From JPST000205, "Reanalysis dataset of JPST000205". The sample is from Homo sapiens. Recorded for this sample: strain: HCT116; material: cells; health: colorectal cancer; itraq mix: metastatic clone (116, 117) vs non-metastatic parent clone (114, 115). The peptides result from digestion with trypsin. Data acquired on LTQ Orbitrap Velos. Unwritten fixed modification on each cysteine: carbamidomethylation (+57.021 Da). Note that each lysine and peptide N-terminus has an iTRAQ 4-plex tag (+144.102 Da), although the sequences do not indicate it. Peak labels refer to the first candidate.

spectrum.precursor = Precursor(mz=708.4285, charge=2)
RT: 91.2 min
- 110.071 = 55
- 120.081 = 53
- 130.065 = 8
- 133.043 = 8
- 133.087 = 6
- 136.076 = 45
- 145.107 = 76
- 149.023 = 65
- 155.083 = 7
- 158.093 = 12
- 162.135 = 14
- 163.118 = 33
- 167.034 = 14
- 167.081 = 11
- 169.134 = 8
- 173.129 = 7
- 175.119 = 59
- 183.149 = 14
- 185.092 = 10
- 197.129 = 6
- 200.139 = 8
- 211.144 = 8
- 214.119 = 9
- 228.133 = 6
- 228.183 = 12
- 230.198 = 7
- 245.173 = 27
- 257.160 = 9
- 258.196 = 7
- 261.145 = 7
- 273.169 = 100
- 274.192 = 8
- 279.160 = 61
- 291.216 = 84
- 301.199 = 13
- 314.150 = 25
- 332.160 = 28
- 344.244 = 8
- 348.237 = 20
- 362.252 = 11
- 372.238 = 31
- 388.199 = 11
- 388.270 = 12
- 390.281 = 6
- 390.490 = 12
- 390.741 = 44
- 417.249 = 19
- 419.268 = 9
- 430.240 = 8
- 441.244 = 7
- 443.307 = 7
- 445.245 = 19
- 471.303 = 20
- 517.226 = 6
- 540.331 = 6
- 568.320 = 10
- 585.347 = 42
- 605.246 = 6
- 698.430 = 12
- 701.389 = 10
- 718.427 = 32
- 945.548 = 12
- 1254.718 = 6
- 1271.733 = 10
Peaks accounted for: 175.12 = y1+; 274.19 = y2+; 718.43 = y6+; 945.55 = y8+; 273.17 = b1+; 372.24 = b2+; 471.30 = b3+; 585.35 = b4+; 698.43 = b5+; 158.09 = y1-NH3+; 257.16 = y2-NH3+; 701.39 = y6-NH3+; 568.32 = b4-NH3+; 245.17 = a1+; 344.24 = a2+; 443.31 = a3+; 314.15 = internal PSF-H2O; 332.16 = internal PSF; 445.25 = internal IPSF; 120.08 = immonium F; 145.11 = intact tag
Putative peptide: QVVNIPSFIVR
Assignment confidence: very high, 99%
Other possibilities: -
Modifications: only the fixed ones; Molecular formula: C63[13C]3H110N17[15N]O16; Mass error: +0.4 ppm; Matched intensity: 45%; Bonds covered: 7 of 10; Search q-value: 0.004; Source protein: Small ribosomal subunit protein uS4 (RPS9, P46781); Organism: Homo sapiens